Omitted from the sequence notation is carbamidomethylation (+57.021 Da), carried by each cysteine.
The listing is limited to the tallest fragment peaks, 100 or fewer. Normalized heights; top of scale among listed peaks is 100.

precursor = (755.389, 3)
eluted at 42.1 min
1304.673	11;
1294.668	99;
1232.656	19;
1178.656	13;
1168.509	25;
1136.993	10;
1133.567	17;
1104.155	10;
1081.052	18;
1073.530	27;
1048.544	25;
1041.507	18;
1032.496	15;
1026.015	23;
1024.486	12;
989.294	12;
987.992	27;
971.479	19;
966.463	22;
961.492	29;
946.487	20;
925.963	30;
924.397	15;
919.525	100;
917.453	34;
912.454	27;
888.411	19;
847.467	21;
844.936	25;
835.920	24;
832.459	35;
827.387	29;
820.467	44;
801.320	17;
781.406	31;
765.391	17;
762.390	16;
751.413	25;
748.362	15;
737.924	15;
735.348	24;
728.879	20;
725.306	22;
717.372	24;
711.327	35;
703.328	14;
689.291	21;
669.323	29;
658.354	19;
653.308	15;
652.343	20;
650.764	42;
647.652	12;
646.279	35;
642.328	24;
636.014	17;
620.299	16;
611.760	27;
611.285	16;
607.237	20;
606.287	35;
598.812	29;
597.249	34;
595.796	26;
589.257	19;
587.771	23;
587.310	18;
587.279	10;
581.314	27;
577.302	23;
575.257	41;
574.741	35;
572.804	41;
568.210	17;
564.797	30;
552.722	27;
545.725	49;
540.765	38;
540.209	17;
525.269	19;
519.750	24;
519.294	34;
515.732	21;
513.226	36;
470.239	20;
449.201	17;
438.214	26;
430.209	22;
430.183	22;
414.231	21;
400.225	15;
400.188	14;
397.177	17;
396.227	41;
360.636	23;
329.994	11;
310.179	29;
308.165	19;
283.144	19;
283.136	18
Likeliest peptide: NVSIYQQQASALEANASKDVK (prob. 0.90)
Modifications: none
Elemental formula: C96H158N28O35
Calculated mass: 2263.1444 Da
Bonds covered: 7 of 20
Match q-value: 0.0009
Residues the ladder does not order: S3-I4, S10-E13, A14-K21
Labelled peaks:
832.459: y8
1232.656: y12
652.343: y13²⁺
925.963: y17²⁺
1026.015: y19²⁺
717.372: y20³⁺
414.231: b4
577.302: b5
961.492: b8
1032.496: b9
564.797: y11-NH3²⁺
835.920: y16-NH3²⁺
917.453: y17-NH3²⁺
283.144: b3-H2O
396.227: b4-H2O

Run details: The sample was digested using trypsin. Acquisition instrument: Q Exactive.